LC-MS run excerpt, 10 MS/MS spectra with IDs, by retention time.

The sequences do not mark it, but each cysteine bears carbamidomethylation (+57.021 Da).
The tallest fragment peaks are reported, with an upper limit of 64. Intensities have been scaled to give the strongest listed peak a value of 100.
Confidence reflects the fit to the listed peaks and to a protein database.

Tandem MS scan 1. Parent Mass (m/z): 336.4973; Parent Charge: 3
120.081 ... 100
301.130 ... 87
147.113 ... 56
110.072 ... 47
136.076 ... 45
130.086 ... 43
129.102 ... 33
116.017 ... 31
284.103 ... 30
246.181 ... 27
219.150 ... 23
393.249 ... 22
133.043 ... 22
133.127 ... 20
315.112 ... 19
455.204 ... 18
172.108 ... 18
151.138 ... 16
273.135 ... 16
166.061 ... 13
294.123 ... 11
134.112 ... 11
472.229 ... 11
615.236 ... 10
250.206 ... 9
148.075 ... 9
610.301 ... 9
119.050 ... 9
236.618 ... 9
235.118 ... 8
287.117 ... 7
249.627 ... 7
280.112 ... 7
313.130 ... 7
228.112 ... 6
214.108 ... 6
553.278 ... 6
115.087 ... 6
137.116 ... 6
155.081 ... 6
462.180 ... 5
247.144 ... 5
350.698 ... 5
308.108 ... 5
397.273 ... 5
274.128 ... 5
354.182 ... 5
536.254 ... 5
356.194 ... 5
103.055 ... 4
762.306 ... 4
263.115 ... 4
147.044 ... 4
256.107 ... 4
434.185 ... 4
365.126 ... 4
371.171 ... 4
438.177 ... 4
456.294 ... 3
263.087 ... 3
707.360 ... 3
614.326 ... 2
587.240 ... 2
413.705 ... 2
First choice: YHPGCFVK
Posterior probability: 99%
Other contenders: none found
Peak annotations: 147.11 = y1, 246.18 = y2, 393.25 = y3, 553.28 = y4, 610.30 = y5, 707.36 = y6, 354.18 = y6(2+), 301.13 = b2, 455.20 = b4, 615.24 = b5, 762.31 = b6, 129.10 = y1-H2O, 130.09 = y1-NH3, 536.25 = y4-NH3, 273.14 = a2, 587.24 = a5, 155.08 = int. PG, 219.15 = int. FV-CO, 235.12 = int. HP, 247.14 = int. FV, 280.11 = int. CF-CO, 308.11 = int. CF, 315.11 = int. PGC, 365.13 = int. GCF, 462.18 = int. PGCF, 110.07 = immonium H, 120.08 = immonium F, 133.04 = immonium C(cam), 136.08 = immonium Y

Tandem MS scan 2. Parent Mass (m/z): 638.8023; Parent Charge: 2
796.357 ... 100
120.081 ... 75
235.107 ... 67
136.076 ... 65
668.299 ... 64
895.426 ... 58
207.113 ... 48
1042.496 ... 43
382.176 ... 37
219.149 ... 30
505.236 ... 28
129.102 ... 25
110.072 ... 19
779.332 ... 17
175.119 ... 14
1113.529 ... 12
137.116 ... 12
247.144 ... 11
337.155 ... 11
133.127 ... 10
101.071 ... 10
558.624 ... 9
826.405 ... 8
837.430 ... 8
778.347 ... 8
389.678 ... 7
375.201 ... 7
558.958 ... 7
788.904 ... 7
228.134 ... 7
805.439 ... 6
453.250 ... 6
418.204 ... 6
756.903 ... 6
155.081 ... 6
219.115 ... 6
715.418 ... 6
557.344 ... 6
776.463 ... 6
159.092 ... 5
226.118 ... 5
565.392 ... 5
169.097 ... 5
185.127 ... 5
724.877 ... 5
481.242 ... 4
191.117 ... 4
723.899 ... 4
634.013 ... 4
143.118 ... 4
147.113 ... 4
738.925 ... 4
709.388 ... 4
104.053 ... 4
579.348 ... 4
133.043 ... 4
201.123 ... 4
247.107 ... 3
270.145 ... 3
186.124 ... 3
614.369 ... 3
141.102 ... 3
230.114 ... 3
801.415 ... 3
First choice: YAFVQYSNER
Posterior probability: 99%
Other contenders: none found
Peak annotations: 175.12 = y1, 418.20 = y3, 505.24 = y4, 668.30 = y5, 796.36 = y6, 895.43 = y7, 1042.50 = y8, 1113.53 = y9, 235.11 = b2, 382.18 = b3, 481.24 = b4, 778.35 = y6-H2O, 779.33 = y6-NH3, 389.68 = y6-H2O(2+), 207.11 = a2, 453.25 = a4, 219.15 = int. FV-CO, 228.13 = int. VQ, 247.14 = int. FV, 375.20 = int. FVQ, 101.07 = immonium Q, 120.08 = immonium F, 136.08 = immonium Y

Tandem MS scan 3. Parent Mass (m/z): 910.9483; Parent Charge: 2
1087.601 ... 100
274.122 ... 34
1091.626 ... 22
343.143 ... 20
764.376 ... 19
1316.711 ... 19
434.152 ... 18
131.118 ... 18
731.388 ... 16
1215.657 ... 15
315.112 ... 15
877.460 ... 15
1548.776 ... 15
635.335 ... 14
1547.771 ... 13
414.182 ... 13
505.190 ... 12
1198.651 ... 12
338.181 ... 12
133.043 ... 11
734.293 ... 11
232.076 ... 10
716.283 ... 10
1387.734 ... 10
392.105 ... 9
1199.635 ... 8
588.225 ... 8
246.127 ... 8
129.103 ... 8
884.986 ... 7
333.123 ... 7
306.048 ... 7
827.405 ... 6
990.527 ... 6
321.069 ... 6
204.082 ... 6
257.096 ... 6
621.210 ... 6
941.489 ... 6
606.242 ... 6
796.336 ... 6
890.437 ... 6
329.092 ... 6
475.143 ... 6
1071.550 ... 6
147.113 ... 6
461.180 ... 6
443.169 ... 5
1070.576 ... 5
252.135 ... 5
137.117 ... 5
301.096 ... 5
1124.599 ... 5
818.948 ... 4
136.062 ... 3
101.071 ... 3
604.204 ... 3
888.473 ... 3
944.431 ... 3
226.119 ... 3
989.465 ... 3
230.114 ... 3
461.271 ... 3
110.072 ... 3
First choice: LCCATQPIIESSSNIK
Posterior probability: 99%
Other contenders: none found
Peak annotations: 147.11 = y1, 461.27 = y4, 635.34 = y6, 764.38 = y7, 877.46 = y8, 1087.60 = y10, 1215.66 = y11, 1316.71 = y12, 1387.73 = y13, 1547.77 = y14, 274.12 = b2, 434.15 = b3, 505.19 = b4, 606.24 = b5, 734.29 = b6, 944.43 = b8, 129.10 = y1-H2O, 1070.58 = y10-NH3, 588.23 = b5-H2O, 716.28 = b6-H2O, 246.13 = a2, 204.08 = int. CA-CO, 226.12 = int. QP, 230.11 = int. TQ, 232.08 = int. CA, 315.11 = int. CAT-H2O, 321.07 = int. CC, 333.12 = int. CAT, 392.11 = int. CCA, 461.18 = int. CATQ, 101.07 = immonium Q, 133.04 = immonium C(cam), 1548.78 = y14 13C

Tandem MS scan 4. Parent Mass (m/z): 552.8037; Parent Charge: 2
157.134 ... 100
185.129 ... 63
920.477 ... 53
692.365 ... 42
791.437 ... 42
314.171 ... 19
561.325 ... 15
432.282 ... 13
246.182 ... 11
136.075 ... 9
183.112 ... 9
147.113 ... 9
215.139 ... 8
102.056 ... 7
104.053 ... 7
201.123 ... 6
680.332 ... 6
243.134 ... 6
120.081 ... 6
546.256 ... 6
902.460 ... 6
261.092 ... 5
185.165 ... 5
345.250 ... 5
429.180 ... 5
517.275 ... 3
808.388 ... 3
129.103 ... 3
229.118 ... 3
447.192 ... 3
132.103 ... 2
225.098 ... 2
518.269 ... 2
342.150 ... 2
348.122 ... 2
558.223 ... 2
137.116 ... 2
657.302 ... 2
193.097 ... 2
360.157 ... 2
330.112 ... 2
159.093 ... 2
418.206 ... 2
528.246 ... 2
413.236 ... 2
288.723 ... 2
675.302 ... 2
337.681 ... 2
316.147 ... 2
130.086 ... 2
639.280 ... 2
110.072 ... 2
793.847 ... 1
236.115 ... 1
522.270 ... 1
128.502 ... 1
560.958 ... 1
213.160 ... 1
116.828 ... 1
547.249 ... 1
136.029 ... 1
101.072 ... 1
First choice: ALEVMESVVK
Posterior probability: 99%
Other contenders: none found
Peak annotations: 147.11 = y1, 246.18 = y2, 345.25 = y3, 432.28 = y4, 561.33 = y5, 692.37 = y6, 791.44 = y7, 920.48 = y8, 185.13 = b2, 314.17 = b3, 413.24 = b4, 129.10 = y1-H2O, 130.09 = y1-NH3, 337.68 = y6-H2O(2+), 902.46 = y8-H2O, 157.13 = a2, 201.12 = int. EV-CO, 215.14 = int. LE-CO, 229.12 = int. EV, 243.13 = int. LE, 261.09 = int. ME, 330.11 = int. MES-H2O, 342.15 = int. EVM-H2O, 348.12 = int. MES, 360.16 = int. EVM, 447.19 = int. VMES, 102.06 = immonium E, 104.05 = immonium M

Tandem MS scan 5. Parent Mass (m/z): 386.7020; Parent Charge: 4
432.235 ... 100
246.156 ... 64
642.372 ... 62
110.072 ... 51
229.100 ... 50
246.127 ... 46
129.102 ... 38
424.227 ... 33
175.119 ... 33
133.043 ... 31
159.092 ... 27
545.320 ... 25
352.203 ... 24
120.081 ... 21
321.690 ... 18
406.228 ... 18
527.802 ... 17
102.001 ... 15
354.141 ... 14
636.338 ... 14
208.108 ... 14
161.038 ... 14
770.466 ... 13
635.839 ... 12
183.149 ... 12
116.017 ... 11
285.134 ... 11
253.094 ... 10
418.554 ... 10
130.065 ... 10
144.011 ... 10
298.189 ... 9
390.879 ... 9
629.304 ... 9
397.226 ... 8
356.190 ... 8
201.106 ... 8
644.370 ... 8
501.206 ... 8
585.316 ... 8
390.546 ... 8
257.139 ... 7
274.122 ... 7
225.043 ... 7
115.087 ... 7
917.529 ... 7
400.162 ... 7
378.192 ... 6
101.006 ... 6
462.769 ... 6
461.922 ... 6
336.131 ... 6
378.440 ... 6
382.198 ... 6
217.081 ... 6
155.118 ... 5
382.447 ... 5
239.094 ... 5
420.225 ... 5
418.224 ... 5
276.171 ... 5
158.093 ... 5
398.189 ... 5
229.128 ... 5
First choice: CLTDHFKPLWAR
Posterior probability: 99%
Other contenders: none found
Peak annotations: 175.12 = y1, 246.16 = y2, 432.24 = y3, 545.32 = y4, 642.37 = y5, 321.69 = y5(2+), 770.47 = y6, 917.53 = y7, 527.80 = y8(2+), 352.20 = y8(3+), 585.32 = y9(2+), 390.55 = y9(3+), 635.84 = y10(2+), 424.23 = y10(3+), 461.92 = y11(3+), 274.12 = b2, 158.09 = y1-NH3, 229.13 = y2-NH3, 208.11 = y3-NH3(2+), 133.04 = a1, 246.13 = a2, 382.20 = precursor-H2O(4+), 382.45 = precursor-NH3(4+), 217.08 = int. TD, 253.09 = int. DH, 257.14 = int. HF-CO, 276.17 = int. FK, 285.13 = int. HF, 336.13 = int. TDH-H2O, 354.14 = int. TDH, 397.23 = int. PLW, 400.16 = int. DHF, 501.21 = int. TDHF, 110.07 = immonium H, 120.08 = immonium F, 159.09 = immonium W, 390.88 = y9(3+) 13C, 636.34 = y10(2+) 13C

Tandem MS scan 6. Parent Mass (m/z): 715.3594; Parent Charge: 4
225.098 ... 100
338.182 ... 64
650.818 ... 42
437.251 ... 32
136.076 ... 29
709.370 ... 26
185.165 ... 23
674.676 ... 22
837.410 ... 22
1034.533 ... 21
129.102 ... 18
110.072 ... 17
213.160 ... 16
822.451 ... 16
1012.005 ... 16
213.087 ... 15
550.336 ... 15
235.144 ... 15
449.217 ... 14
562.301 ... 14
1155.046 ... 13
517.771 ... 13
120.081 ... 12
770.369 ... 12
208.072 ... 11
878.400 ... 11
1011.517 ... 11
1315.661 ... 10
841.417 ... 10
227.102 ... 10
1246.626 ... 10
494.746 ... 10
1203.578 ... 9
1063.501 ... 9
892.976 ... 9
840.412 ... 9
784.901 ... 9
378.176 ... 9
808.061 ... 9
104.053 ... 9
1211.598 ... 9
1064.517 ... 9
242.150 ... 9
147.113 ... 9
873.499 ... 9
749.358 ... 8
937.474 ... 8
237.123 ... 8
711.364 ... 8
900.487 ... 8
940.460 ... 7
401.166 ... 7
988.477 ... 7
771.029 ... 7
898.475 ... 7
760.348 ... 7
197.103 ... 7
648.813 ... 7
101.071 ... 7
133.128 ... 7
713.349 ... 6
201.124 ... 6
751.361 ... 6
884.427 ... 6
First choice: SHIVLGDDPEVQHGKPDPDIFLACAK
Posterior probability: 99%
Other contenders: none found
Peak annotations: 147.11 = y1, 378.18 = y3, 449.22 = y4, 562.30 = y5, 709.37 = y6, 822.45 = y7, 937.47 = y8, 1034.53 = y9, 517.77 = y9(2+), 1246.63 = y11, 784.90 = y14(2+), 1011.52 = y18(2+), 674.68 = y18(3+), 751.36 = y20(3+), 1155.05 = y21(2+), 770.37 = y21(3+), 1211.60 = y22(2+), 808.06 = y22(3+), 225.10 = b2, 338.18 = b3, 437.25 = b4, 550.34 = b5, 837.41 = b8, 1063.50 = b10, 129.10 = y1-H2O, 201.12 = y2-NH3, 840.41 = y15-NH3(2+), 197.10 = a2, 185.17 = int. IV-CO, 213.09 = int. DP, 213.16 = int. IV, 227.10 = int. PE, 401.17 = int. LGDD, 101.07 = immonium Q, 110.07 = immonium H, 120.08 = immonium F

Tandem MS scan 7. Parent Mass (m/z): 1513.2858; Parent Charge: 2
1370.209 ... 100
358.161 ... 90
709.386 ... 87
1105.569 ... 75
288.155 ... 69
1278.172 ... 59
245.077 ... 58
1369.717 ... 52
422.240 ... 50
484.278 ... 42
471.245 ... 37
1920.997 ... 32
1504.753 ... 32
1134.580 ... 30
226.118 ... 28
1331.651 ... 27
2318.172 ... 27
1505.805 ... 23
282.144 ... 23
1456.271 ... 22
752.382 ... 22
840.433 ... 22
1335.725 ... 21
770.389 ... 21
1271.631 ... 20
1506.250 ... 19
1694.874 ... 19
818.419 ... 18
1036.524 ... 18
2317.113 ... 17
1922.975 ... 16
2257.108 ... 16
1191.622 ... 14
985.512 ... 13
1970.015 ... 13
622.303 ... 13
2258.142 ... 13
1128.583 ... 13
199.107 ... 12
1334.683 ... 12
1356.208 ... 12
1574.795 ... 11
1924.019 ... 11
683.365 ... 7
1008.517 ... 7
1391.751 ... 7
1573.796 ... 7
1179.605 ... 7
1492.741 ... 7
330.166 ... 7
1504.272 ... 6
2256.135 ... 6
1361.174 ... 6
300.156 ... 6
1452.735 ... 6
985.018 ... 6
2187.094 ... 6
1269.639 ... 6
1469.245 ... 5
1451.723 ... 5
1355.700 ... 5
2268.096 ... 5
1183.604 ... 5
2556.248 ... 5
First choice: DEILPTTPISEQKGGKPEPPAMPQPVPTA
Posterior probability: 90%
Other contenders: none found
Peak annotations: 288.16 = y3, 484.28 = y5, 709.39 = y7, 840.43 = y8, 1008.52 = y10, 1105.57 = y11, 1331.65 = y13, 1573.80 = y16, 2256.14 = y22, 1128.58 = y22(2+), 1278.17 = y25(2+), 1334.68 = y26(2+), 245.08 = b2, 358.16 = b3, 471.25 = b4, 770.39 = b7, 1452.74 = b13, 1694.87 = b16, 1921.00 = b18, 1271.63 = b24(2+), 1369.72 = b26(2+), 1269.64 = y25-NH3(2+), 752.38 = b7-H2O, 1492.74 = b14-NH3, 1361.17 = b26-NH3(2+), 330.17 = a3, 1504.27 = precursor-H2O(2+), 1504.75 = precursor-NH3(2+), 199.11 = int. PT, 226.12 = int. PQ, 282.14 = int. PTT-H2O, 300.16 = int. PTT, 422.24 = int. PQPV, 622.30 = int. PPAMPQ, 1370.21 = b26(2+) 13C, 1574.80 = y16 13C

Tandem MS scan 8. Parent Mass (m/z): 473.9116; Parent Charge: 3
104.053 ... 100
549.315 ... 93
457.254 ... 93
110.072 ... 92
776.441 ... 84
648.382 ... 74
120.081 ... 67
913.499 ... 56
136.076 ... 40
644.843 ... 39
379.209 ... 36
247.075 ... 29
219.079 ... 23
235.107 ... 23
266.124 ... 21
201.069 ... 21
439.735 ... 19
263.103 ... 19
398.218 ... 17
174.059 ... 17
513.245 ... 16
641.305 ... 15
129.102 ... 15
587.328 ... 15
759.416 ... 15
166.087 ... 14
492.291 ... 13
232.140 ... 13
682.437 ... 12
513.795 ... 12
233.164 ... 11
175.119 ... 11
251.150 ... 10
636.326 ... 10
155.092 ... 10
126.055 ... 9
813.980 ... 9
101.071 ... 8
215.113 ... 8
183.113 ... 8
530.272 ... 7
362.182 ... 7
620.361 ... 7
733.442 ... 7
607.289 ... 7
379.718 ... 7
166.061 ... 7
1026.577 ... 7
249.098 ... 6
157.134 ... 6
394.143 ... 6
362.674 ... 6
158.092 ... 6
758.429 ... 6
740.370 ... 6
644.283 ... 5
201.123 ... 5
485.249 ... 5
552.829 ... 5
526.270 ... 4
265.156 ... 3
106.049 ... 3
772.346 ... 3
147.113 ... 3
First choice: MDFIHQVGLFGR
Posterior probability: 99%
Other contenders: none found
Peak annotations: 175.12 = y1, 232.14 = y2, 379.21 = y3, 492.29 = y4, 549.32 = y5, 648.38 = y6, 776.44 = y7, 913.50 = y8, 457.25 = y8(2+), 1026.58 = y9, 513.80 = y9(2+), 587.33 = y10(2+), 644.84 = y11(2+), 247.08 = b2, 394.14 = b3, 644.28 = b5, 772.35 = b6, 158.09 = y1-NH3, 215.11 = y2-NH3, 362.18 = y3-NH3, 759.42 = y7-NH3, 636.33 = y11-NH3(2+), 219.08 = a2, 235.11 = int. DF-CO, 251.15 = int. IH, 263.10 = int. DF, 266.12 = int. HQ, 398.22 = int. FIH, 513.25 = int. DFIH, 101.07 = immonium Q, 104.05 = immonium M, 110.07 = immonium H, 120.08 = immonium F

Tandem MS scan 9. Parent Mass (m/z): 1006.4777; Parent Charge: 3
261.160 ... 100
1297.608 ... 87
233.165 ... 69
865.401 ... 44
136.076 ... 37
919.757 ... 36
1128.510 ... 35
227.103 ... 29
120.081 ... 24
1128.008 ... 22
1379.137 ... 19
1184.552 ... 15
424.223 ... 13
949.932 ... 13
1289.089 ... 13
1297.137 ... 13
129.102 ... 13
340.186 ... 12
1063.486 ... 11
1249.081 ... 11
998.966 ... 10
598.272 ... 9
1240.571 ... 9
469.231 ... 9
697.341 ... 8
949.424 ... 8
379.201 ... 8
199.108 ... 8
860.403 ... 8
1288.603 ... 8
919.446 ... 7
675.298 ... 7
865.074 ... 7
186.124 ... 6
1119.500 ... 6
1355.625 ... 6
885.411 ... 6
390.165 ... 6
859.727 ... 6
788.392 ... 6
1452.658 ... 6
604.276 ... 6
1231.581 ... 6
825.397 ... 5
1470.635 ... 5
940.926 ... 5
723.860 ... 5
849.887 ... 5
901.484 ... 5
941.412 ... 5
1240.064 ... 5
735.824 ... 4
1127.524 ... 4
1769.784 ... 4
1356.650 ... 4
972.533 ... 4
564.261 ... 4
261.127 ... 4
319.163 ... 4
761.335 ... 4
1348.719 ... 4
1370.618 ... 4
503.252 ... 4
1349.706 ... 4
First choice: IFYPEIEEVQALDDTERGSGGFGSTGKN(deam)
Posterior probability: 99%
Other contenders: none found
Peak annotations: 319.16 = y3, 564.26 = y6, 1355.63 = y14, 1470.64 = y15, 735.82 = y15(2+), 849.89 = y17(2+), 1769.78 = y18, 885.41 = y18(2+), 949.42 = y19(2+), 998.97 = y20(2+), 1063.49 = y21(2+), 1128.01 = y22(2+), 1184.55 = y23(2+), 1249.08 = y24(2+), 1297.61 = y25(2+), 865.40 = y25(3+), 1379.14 = y26(2+), 919.76 = y26(3+), 1452.66 = y27(2+), 261.16 = b2, 424.22 = b3, 940.93 = y19-NH3(2+), 1119.50 = y22-NH3(2+), 1240.06 = y24-H2O(2+), 1240.57 = y24-NH3(2+), 1288.60 = y25-H2O(2+), 1289.09 = y25-NH3(2+), 1370.62 = y26-NH3(2+), 1231.58 = b10-NH3, 233.17 = a2, 186.12 = int. GK, 199.11 = int. PE-CO, 227.10 = int. PE, 340.19 = int. PEI, 390.17 = int. YPE, 469.23 = int. PEIE, 503.25 = int. YPEI, 598.27 = int. PEIEE, 697.34 = int. PEIEEV, 120.08 = immonium F, 136.08 = immonium Y, 949.93 = y19(2+) 13C, 1128.51 = y22(2+) 13C

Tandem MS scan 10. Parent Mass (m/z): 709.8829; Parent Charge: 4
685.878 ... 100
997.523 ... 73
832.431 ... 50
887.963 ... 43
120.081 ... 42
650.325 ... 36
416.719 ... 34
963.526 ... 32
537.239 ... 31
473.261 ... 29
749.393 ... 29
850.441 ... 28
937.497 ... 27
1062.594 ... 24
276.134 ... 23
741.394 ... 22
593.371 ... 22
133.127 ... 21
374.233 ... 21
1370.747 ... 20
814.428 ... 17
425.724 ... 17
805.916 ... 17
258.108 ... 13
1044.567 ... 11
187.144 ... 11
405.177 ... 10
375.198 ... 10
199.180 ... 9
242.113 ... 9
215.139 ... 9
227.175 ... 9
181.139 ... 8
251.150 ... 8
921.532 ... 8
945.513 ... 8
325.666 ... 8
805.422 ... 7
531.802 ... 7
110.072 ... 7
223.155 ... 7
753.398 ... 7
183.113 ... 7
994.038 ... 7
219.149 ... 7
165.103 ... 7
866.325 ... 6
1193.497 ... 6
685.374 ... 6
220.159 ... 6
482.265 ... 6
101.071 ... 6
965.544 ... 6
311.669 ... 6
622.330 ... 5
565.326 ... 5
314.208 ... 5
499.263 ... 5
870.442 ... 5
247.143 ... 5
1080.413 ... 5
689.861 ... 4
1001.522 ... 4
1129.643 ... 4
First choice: HIGNDIVTIVFQEPGALPFTPKSIRS
Posterior probability: 90%
Other contenders: none found
Peak annotations: 937.50 = y17(2+), 1044.57 = y19(2+), 251.15 = b2, 537.24 = b5, 650.33 = b6, 325.67 = b6(2+), 749.39 = b7, 375.20 = b7(2+), 850.44 = b8, 425.72 = b8(2+), 963.53 = b9, 482.27 = b9(2+), 1062.59 = b10, 531.80 = b10(2+), 832.43 = b8-H2O, 416.72 = b8-H2O(2+), 945.51 = b9-H2O, 473.26 = b9-H2O(2+), 223.16 = a2, 622.33 = a6, 187.14 = int. TI-CO, 215.14 = int. TI, 219.15 = int. VF-CO, 247.14 = int. VF, 258.11 = int. QE, 276.13 = int. FQ, 314.21 = int. IVT, 405.18 = int. FQE, 101.07 = immonium Q, 110.07 = immonium H, 120.08 = immonium F

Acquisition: The biological material was derived from Homo sapiens. Sample conditions: extract: whole proteome; method: triplex SILAC (light/medium/heavy), basic reversed-phase fractionation, Q Exactive; silac mix: light DMSO, medium lenalidomide 1 uM, heavy lenalidomide 10 uM; fraction: 03. The spectra were recorded with HCD fragmentation.